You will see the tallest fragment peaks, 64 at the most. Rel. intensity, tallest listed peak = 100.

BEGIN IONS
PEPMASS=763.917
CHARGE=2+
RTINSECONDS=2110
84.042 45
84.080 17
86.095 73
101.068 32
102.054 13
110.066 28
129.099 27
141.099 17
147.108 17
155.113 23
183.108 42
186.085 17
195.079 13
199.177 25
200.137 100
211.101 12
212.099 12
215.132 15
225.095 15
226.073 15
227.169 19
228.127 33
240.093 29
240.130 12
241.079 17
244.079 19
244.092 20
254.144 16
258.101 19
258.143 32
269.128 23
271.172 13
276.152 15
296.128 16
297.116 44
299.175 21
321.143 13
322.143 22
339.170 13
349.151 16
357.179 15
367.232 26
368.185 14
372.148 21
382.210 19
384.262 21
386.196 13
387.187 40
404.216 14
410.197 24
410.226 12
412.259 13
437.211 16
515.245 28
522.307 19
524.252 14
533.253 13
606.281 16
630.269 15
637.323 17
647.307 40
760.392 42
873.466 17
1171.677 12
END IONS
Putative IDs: {"NLQGGALLINEQEK": 0.50, "NIQGGALLINEQEK": 0.50}
The I/L forms fit the peaks equally well.
Measured neutral mass: 1525.819 Da
Explained peaks (first sequence): 84.042 [imm(E-18)]; 84.080 [imm(K-17)]; 86.095 [imm(L/I)]; 101.068 [imm(Q)]; 102.054 [imm(E)]; 129.099 [y1-18]; 147.108 [y1]; 186.085 [int. GGA]; 200.137 [a2]; 211.101 [b2-17]; 228.127 [b2]; 258.143 [y2-18]; 276.152 [y2]; 299.175 [int. LQG]; 339.170 [b3-17]; 357.179 [int. INE]; 372.148 [int. NEQ]; 386.196 [y3-18]; 387.187 [y3-17]; 404.216 [y3]; 515.245 [y4-18]; 524.252 [b6-17]; 533.253 [y4]; 630.269 [y5-17]; 637.323 [b7-17]; 647.307 [y5]; 760.392 [y6]; 873.466 [y7]; 1171.677 [y11]

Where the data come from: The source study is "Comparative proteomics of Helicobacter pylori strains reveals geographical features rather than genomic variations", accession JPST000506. Protease: trypsin.